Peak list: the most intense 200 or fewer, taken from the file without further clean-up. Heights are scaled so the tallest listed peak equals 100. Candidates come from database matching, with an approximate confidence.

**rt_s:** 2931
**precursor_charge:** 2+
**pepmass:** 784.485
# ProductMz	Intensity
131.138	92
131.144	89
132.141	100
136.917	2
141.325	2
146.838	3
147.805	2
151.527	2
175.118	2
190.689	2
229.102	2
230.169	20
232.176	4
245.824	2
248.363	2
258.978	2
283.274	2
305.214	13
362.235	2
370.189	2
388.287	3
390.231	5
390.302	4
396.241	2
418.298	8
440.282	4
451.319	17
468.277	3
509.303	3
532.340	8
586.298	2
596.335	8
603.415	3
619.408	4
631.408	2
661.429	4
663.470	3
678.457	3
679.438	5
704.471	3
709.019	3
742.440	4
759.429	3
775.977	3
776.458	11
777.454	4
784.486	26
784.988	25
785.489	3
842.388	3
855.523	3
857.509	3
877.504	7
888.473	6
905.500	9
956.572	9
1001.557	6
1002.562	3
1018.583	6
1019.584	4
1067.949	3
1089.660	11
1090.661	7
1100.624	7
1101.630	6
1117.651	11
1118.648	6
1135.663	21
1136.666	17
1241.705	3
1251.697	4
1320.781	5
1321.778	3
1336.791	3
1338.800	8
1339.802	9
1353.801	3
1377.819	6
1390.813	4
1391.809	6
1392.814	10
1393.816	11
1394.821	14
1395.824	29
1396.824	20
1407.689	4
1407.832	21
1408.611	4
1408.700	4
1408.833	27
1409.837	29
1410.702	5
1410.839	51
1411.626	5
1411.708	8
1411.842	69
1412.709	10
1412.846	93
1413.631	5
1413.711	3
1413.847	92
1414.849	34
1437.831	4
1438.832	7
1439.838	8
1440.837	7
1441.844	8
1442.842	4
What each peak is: y1 = 451.319, y3 = 663.470, b1 = 418.298, b3 = 661.429, b4 = 776.458, b5 = 905.500, b6 = 1018.583, b7 = 1117.651, b4-NH3 = 759.429, b5-NH3 = 888.473, b6-NH3 = 1001.557, b7-NH3 = 1100.624, a1 = 390.302, a5 = 877.504, a7 = 1089.660, prec-NH3++ = 775.977, prec++ = 784.486, whole tag = 305.214, reporter ion = 131.138, reporter ion = 131.144, reporter ion = 132.141, prec++ iso1 = 784.988, prec++ iso2 = 785.489, b6-NH3 iso1 = 1002.562, b6 iso1 = 1019.584, a7 iso1 = 1090.661, b7-NH3 iso1 = 1101.630, b7 iso1 = 1118.648
Assignment: (+304.21)-LSRDELVK(+304.21)
Match confidence: strong
Other contenders: -
Mods: a TMTpro tag on the N-terminus and a TMTpro tag on K8
Elemental formula: C57[13C]14H124N14[15N]4O20
Monoisotopic mass: 1566.9590 Da
Share of listed intensity explained: 37%
Bonds covered: 6 of 7
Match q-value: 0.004
Source protein: Collagen alpha-1(VI) chain (COL6A1, P12109)
Location: 645-652
Protein's organism: Homo sapiens
Observed mass: 1566.955 Da

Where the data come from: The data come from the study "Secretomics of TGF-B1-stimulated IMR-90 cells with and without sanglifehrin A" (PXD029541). The sample analysed here came from Homo sapiens. Experimental condition: strain: IMR-90; material: lung fibroblast culture supernatant (secretome); method: TMT multiplexed, Orbitrap Fusion Lumos; extract: tryptic peptides. Proteins were subjected to digestion with trypsin.